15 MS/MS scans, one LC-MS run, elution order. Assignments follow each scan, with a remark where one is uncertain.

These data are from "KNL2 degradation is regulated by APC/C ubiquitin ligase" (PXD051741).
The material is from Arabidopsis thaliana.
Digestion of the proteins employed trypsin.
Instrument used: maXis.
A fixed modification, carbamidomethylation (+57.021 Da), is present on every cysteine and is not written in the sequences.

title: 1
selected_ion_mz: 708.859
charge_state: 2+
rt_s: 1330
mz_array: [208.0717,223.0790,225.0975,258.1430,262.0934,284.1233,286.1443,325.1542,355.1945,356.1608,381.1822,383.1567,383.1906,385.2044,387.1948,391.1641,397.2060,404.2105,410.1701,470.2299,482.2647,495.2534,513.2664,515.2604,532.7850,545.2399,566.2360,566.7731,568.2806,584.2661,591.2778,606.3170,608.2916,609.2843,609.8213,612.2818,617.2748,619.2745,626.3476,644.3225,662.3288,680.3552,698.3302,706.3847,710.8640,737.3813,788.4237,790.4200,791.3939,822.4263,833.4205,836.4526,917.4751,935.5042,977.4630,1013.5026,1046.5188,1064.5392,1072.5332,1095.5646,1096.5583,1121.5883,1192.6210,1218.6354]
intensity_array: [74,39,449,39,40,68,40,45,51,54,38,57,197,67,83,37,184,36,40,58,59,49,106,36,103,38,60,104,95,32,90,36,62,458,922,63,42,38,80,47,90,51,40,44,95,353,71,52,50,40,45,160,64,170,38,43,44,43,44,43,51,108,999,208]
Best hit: SHPSSLQIYQEK
Assignment confidence: 90%
Assigned peaks:
225.0975,b2
258.1430,y2-H2O
385.2044,PSSL internal
404.2105,y3
513.2664,PSSLQ internal
591.2778,b6-H2O
626.3476,PSSLQI internal
680.3552,y5
791.3939,y6-NH3
833.4205,b8-NH3
1013.5026,b9
1095.5646,y9
1096.5583,y9+i
1192.6210,y10

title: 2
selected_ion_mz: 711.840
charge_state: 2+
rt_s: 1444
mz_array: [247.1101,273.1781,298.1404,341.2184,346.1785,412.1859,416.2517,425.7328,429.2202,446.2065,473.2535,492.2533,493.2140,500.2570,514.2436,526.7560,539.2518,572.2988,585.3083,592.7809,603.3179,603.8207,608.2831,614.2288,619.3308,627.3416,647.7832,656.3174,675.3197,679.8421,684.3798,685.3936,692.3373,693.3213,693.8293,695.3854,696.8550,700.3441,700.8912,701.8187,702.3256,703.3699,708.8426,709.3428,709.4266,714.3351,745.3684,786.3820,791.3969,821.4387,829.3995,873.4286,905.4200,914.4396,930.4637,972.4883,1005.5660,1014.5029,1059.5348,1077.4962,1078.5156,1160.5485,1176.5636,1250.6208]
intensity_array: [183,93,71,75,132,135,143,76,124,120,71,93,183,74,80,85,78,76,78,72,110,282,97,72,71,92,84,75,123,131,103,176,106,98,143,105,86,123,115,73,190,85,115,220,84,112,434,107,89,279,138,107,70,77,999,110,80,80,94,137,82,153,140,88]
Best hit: VM[Oxidation]VM[Oxidation]PSGDQGTIR
Assignment confidence: 90%
Assigned peaks:
247.1101,b2
346.1785,b3
493.2140,b4
539.2518,y10^2
679.8421,p-CH4SO^2
930.4637,y9
1077.4962,y10
1176.5636,y11

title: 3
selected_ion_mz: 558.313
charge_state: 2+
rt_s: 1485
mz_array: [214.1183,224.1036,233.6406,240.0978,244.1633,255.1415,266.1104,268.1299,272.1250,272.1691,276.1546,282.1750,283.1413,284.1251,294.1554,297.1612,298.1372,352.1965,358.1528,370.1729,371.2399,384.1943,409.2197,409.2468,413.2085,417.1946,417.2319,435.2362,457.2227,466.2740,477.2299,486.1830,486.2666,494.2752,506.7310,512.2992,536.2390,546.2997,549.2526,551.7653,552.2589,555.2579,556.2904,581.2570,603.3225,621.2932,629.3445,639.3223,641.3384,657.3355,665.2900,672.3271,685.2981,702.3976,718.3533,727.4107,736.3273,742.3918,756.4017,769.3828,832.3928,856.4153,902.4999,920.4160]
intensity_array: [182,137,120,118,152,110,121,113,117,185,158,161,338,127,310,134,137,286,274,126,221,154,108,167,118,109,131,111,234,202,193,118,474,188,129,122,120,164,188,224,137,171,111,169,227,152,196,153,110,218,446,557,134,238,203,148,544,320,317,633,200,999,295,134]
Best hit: NVSIVGHYVK
Assignment confidence: 90%
Assigned peaks:
214.1183,b2
283.1413,b3-H2O
284.1251,b3-NH3
409.2468,y3
546.2997,y4
603.3225,y5
702.3976,y6
902.4999,y8

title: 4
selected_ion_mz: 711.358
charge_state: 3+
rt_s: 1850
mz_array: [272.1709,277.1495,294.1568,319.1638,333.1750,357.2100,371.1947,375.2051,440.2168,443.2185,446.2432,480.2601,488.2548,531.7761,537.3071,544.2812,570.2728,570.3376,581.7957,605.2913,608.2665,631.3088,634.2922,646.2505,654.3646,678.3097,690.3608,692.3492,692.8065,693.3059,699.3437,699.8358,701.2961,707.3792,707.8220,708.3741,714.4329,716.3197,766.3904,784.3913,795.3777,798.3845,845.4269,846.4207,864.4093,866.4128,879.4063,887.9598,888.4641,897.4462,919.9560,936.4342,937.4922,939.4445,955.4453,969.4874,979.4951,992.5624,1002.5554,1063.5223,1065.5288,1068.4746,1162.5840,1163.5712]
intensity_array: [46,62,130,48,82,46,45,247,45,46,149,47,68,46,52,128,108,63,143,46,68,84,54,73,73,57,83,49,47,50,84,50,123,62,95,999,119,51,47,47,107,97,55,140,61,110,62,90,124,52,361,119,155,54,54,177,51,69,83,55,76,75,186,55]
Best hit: GHVFEEM[Oxidation]QRPGTPLYNIK
Assignment confidence: 90%
Assigned peaks:
294.1568,b3
357.2100,y3-NH3
537.3071,y4
570.2728,b5
692.3492,y17^3
693.3059,b12^2
708.3741,y12-H2O^2
798.3845,b14^2
846.4207,y14^2
887.9598,y15-CH4SO^2
888.4641,y15-CH4SO^2+i
919.9560,y15^2
937.4922,y16-CH4SO^2
969.4874,y16^2
1002.5554,y9

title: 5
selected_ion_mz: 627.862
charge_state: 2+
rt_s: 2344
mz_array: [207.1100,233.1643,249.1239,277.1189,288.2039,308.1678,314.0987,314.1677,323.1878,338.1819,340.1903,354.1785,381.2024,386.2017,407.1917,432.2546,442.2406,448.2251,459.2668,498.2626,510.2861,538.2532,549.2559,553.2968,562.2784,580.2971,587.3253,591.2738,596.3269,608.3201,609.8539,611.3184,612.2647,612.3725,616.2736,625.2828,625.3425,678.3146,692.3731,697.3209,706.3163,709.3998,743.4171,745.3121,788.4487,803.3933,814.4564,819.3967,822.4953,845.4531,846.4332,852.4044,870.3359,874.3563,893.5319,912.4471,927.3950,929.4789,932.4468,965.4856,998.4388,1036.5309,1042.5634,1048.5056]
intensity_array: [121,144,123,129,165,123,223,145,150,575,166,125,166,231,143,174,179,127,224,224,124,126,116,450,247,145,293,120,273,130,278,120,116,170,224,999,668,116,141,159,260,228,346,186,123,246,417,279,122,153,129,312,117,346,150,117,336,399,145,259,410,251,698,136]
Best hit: VILDAGVNANIR
Assignment confidence: 99%
Assigned peaks:
288.2039,y2
587.3253,y5
743.4171,y7
814.4564,y8
912.4471,y9-NH3
929.4789,y9
1042.5634,y10

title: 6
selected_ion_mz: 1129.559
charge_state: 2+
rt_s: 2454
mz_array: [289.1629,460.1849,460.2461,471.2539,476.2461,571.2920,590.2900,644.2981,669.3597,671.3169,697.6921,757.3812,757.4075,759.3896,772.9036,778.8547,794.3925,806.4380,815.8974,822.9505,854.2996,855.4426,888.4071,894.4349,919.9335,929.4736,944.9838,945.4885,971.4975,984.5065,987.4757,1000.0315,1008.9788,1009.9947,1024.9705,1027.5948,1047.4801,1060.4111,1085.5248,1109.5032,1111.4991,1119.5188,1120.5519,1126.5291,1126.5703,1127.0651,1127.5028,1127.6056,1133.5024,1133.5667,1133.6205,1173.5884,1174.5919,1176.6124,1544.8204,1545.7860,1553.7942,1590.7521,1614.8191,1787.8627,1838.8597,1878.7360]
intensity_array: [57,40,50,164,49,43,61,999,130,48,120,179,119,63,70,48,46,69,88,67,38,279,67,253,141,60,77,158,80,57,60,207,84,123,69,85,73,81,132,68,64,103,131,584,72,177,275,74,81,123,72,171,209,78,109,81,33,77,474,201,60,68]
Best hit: LQQTPTPM[Oxidation]ATPGYVIPEENR
Assignment confidence: 90%
Assigned peaks:
289.1629,y2
471.2539,b4
644.2981,y5
669.3597,b6
757.3812,y6
894.4349,y16^2
1008.9788,y18^2
1085.5248,b10
1120.5519,p-H2O^2
1173.5884,y10
1174.5919,y10+i
1614.8191,b15
1787.8627,y16

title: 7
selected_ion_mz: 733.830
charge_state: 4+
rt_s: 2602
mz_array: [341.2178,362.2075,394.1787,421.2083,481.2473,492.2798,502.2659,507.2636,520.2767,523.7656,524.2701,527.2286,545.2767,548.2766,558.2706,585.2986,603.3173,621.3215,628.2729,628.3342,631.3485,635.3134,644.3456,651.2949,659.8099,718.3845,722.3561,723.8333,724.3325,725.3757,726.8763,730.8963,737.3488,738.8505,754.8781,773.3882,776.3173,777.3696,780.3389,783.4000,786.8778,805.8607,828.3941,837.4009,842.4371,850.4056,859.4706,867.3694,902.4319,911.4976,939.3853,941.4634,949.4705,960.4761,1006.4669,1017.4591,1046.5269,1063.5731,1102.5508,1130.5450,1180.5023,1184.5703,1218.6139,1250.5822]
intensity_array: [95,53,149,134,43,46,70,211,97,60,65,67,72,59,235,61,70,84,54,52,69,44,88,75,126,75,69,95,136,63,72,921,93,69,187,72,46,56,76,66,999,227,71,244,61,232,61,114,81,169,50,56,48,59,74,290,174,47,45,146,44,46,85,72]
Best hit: HLSDM[Oxidation]PIHELEYELNNNSEDNTSSK
Assignment confidence: 60%
Assigned peaks:
651.2949,y6
659.8099,b11^2
780.3389,y7
805.8607,b13^2
867.3694,y8

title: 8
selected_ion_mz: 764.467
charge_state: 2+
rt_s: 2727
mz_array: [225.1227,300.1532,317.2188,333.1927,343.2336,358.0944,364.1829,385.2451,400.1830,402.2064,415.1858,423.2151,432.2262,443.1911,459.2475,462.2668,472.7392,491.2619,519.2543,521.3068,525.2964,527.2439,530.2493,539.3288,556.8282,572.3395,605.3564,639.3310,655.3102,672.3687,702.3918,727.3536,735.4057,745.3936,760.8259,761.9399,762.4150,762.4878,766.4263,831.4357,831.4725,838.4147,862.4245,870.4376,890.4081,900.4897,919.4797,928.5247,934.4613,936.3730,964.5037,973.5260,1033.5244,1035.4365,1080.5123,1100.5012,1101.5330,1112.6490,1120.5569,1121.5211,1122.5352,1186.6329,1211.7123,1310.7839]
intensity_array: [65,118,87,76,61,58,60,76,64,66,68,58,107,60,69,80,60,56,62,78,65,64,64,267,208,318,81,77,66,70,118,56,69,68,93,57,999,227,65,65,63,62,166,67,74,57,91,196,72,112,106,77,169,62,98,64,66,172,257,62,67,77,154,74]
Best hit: YLRPLVADIAVVAK
Assignment confidence: 90%
Assigned peaks:
317.2188,y3
521.3068,b9^2
556.8282,b10^2
928.5247,b8
1112.6490,b10
1211.7123,b11
1310.7839,b12

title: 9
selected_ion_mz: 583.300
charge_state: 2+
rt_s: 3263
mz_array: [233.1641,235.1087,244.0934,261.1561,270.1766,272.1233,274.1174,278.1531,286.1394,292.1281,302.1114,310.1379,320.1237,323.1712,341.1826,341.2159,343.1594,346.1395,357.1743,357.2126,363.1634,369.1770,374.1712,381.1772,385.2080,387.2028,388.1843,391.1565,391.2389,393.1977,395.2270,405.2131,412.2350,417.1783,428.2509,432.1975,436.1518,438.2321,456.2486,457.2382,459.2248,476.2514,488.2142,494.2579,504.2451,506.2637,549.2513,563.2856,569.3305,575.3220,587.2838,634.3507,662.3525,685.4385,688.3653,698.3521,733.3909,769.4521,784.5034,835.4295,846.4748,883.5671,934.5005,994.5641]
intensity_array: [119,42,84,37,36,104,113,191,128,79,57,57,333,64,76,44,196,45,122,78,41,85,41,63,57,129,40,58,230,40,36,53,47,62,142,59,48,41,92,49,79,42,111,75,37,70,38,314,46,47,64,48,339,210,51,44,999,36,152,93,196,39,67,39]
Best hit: GDFIAVGDLMK
Assignment confidence: 99%
Assigned peaks:
272.1233,VGD internal
278.1531,y2
286.1394,GDL internal
292.1281,a3
302.1114,b3-H2O
320.1237,b3
323.1712,y6-NH3^2
341.2159,IAVG internal
343.1594,AVGD internal
385.2080,VGDL internal
391.2389,y3
417.1783,GDLM internal
476.2514,a5
504.2451,b5
506.2637,y4
563.2856,y5
662.3525,y6
733.3909,y7
846.4748,y8

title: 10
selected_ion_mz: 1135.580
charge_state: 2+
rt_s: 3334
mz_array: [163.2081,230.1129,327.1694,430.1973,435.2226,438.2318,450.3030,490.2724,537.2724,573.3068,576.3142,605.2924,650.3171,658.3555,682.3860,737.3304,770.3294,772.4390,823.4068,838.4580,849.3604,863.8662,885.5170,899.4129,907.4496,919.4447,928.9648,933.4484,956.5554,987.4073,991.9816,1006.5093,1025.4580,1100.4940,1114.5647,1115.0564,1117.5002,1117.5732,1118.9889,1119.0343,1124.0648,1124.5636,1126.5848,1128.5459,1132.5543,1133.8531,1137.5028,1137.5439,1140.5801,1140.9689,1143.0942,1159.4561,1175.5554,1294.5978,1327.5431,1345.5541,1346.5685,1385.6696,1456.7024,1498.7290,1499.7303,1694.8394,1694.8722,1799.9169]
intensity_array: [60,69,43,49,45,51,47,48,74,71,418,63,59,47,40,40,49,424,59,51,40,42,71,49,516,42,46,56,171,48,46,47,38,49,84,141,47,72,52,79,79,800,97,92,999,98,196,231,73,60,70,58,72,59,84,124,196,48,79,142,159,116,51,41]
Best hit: VPEVQEESSDTIALPVPGQFK
Assignment confidence: 90%
Assigned peaks:
576.3142,y5
658.3555,y6-NH3
772.4390,y7
885.5170,y8
956.5554,y9
1100.4940,b10
1126.5848,p-H2O^2
1385.6696,b13
1498.7290,b14
1499.7303,b14+i
1694.8394,b16

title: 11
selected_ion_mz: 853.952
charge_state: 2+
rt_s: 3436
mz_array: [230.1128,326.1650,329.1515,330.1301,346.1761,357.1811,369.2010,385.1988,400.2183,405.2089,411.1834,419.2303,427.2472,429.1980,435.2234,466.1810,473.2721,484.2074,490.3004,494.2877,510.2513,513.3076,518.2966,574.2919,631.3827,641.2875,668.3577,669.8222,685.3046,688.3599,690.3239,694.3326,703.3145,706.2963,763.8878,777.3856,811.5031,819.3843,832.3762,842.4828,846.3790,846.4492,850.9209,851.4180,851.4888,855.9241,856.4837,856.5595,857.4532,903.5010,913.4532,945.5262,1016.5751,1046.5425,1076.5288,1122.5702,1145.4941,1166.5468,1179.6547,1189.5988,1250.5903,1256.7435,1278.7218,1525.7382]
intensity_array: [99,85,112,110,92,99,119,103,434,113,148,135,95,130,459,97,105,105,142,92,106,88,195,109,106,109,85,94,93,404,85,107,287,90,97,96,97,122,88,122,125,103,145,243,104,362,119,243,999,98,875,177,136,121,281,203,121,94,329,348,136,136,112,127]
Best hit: GIAYILYPIPECAAR
Assignment confidence: 90%
Assigned peaks:
405.2089,b4
490.3004,a5
518.2966,b5
631.3827,b6
685.3046,y6-H2O
703.3145,y6
913.4532,y8
1076.5288,y9
1189.5988,y10

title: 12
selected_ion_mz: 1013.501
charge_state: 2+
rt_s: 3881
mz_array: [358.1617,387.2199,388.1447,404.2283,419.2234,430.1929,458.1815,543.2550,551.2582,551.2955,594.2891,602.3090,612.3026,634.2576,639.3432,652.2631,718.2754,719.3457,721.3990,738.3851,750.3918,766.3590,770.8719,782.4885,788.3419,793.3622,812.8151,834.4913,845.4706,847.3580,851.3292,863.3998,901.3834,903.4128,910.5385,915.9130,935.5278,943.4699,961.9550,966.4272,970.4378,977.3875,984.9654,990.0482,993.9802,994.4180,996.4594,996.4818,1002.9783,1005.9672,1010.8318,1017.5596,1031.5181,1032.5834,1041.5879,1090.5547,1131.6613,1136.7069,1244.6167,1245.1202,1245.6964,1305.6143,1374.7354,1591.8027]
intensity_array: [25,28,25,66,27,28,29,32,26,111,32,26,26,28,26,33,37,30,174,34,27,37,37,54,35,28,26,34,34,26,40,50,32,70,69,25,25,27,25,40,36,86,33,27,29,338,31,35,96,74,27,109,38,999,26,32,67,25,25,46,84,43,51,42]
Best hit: LYEMDENVPTLGLFTQR
Assignment confidence: 99%
Assigned peaks:
404.2283,y3
551.2955,y4
634.2576,b5-H2O
652.2631,b5
721.3990,y6
834.4913,y7
935.5278,y8
966.4272,a8
977.3875,b8-NH3
994.4180,b8
1032.5834,y9
1131.6613,y10
1245.6964,y11
1305.6143,b11
1374.7354,y12

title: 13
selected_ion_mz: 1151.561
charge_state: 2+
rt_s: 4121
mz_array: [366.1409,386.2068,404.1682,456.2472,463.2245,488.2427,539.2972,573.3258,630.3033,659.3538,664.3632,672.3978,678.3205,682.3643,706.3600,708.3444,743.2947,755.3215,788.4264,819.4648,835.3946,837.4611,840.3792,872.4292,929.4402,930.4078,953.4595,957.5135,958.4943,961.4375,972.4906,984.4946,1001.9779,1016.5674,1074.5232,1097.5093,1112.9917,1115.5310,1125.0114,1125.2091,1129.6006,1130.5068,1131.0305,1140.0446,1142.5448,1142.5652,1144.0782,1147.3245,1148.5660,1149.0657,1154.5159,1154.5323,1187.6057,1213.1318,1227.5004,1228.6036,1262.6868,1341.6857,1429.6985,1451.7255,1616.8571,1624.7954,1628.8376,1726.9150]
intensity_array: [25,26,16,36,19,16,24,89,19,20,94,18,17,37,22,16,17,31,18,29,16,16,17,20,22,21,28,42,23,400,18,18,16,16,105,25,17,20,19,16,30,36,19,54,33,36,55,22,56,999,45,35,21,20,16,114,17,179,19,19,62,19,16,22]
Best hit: IWVSAGEEGWLLPADTESWR
Assignment confidence: 90%
Assigned peaks:
539.2972,b5-H2O
678.3205,y5
929.4402,b9
961.4375,y8
1001.9779,y18^2
1074.5232,y9
1097.5093,b10-H2O
1142.5652,p-H2O^2
1187.6057,y10
1228.6036,b11
1341.6857,b12
1624.7954,b15

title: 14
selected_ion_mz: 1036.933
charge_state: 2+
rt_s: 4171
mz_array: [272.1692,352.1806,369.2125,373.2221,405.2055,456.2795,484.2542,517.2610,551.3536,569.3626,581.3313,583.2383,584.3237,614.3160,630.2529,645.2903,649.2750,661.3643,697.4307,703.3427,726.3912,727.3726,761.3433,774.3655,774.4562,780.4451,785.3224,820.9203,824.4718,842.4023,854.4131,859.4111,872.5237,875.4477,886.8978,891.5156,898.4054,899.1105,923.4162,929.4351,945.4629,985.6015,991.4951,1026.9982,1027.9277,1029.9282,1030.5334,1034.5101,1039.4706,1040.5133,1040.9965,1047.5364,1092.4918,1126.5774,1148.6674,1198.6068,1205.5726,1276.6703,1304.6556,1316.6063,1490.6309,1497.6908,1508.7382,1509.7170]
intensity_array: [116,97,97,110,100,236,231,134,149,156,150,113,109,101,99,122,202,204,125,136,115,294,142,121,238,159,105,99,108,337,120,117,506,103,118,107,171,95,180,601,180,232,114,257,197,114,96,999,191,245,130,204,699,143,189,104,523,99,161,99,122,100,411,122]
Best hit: SNSDGDSDCDEFLEELLK
Assignment confidence: 60%
Assigned peaks:
891.5156,y7
1027.9277,p-H2O^2
1497.6908,y12

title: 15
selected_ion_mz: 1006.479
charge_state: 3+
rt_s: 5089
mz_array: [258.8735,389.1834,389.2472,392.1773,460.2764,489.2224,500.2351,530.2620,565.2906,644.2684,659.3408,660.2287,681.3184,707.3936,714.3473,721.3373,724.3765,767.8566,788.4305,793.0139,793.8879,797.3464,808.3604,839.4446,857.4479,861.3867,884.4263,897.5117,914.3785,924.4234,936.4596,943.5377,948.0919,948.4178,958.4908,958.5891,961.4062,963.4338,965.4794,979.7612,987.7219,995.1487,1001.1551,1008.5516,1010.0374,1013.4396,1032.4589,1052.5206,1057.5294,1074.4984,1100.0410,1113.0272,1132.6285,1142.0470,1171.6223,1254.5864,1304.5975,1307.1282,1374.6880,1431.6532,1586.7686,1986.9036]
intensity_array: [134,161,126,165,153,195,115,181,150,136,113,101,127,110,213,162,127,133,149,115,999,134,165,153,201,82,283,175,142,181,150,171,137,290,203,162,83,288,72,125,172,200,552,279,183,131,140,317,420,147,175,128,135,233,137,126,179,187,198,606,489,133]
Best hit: SAMPVEVCSIDIEPGDFITAFDYLAEK
Assignment confidence: 90%
Assigned peaks:
460.2764,y4
530.2620,PGDFI internal
659.3408,y11^2
714.3473,b7
721.3373,y6-NH3
793.8879,y14^2
961.4062,b9
1057.5294,y9
1074.4984,b10
1307.1282,y23-H2O^2
1431.6532,b13
1586.7686,y14